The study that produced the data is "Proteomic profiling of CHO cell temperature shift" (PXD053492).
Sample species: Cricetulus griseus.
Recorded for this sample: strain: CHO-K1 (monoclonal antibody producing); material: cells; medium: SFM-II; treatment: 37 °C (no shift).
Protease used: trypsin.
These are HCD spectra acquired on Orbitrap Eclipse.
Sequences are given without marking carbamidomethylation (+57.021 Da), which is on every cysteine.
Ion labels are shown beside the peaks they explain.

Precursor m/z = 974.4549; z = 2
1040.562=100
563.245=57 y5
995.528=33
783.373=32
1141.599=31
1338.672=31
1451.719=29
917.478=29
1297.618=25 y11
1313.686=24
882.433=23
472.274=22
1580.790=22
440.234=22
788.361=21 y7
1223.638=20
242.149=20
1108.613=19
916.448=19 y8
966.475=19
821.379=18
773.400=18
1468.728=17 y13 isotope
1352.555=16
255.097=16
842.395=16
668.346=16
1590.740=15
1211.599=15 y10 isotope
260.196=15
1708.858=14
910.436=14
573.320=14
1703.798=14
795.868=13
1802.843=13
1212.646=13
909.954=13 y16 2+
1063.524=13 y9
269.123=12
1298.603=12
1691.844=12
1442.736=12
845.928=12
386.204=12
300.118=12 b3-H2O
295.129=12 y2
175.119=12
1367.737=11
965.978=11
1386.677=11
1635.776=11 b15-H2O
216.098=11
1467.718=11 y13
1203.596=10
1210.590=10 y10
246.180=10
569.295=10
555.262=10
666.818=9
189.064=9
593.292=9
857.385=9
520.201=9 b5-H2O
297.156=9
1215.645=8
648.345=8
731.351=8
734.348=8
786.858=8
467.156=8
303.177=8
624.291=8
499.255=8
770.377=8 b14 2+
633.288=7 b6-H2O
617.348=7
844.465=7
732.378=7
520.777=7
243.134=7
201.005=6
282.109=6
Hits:
1) ETSYGLSFFKPQPGNFE - secure, 99%
Calculated mass: 1946.9050 Da
Bond coverage: 10 of 16
Observed mass: 1946.895 Da
Termini: one end was not made by the enzyme
Order not shown by the fragments: T2-Y4, G5-L6, P11-Q12, P13-G14, F16-E17